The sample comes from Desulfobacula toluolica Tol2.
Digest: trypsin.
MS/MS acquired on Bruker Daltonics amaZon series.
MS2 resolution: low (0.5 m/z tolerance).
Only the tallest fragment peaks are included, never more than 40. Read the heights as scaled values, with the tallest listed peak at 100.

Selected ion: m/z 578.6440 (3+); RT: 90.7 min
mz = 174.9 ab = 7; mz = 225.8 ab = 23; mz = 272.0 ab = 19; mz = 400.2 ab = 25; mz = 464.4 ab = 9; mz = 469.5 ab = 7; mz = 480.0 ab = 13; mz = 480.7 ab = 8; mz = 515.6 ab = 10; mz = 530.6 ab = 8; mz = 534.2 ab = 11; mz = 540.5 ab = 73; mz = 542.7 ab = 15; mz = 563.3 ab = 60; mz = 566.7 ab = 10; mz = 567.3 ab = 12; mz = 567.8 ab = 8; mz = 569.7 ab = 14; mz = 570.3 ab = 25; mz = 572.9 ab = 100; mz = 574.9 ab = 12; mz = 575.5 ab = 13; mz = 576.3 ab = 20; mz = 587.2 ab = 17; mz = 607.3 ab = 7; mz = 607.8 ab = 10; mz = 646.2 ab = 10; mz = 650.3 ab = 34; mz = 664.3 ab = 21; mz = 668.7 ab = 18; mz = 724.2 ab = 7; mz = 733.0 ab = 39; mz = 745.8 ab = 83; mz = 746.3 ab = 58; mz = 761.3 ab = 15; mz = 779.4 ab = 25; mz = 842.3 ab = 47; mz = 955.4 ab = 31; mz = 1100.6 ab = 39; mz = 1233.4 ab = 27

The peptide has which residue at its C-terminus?
Arginine [R].

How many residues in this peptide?
15 residues in total.

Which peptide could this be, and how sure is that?
DKYNIAHIESGAIFR
Match probability: 0.99

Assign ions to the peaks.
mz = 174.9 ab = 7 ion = y1; mz = 225.8 ab = 23 ion = none; mz = 272.0 ab = 19 ion = none; mz = 400.2 ab = 25 ion = none; mz = 464.4 ab = 9 ion = none; mz = 469.5 ab = 7 ion = none; mz = 480.0 ab = 13 ion = none; mz = 480.7 ab = 8 ion = none; mz = 515.6 ab = 10 ion = y9^2; mz = 530.6 ab = 8 ion = none; mz = 534.2 ab = 11 ion = none; mz = 540.5 ab = 73 ion = y14^3; mz = 542.7 ab = 15 ion = b9^2; mz = 563.3 ab = 60 ion = y5; mz = 566.7 ab = 10 ion = none; mz = 567.3 ab = 12 ion = none; mz = 567.8 ab = 8 ion = none; mz = 569.7 ab = 14 ion = none; mz = 570.3 ab = 25 ion = none; mz = 572.9 ab = 100 ion = p-18^3; mz = 574.9 ab = 12 ion = none; mz = 575.5 ab = 13 ion = none; mz = 576.3 ab = 20 ion = none; mz = 587.2 ab = 17 ion = none; mz = 607.3 ab = 7 ion = none; mz = 607.8 ab = 10 ion = y11^2; mz = 646.2 ab = 10 ion = none; mz = 650.3 ab = 34 ion = y6; mz = 664.3 ab = 21 ion = y12^2; mz = 668.7 ab = 18 ion = none; mz = 724.2 ab = 7 ion = none; mz = 733.0 ab = 39 ion = none; mz = 745.8 ab = 83 ion = y13^2; mz = 746.3 ab = 58 ion = none; mz = 761.3 ab = 15 ion = none; mz = 779.4 ab = 25 ion = y7; mz = 842.3 ab = 47 ion = b7; mz = 955.4 ab = 31 ion = b8; mz = 1100.6 ab = 39 ion = y10; mz = 1233.4 ab = 27 ion = none

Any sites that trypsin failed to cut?
Uncut after K2; total 1.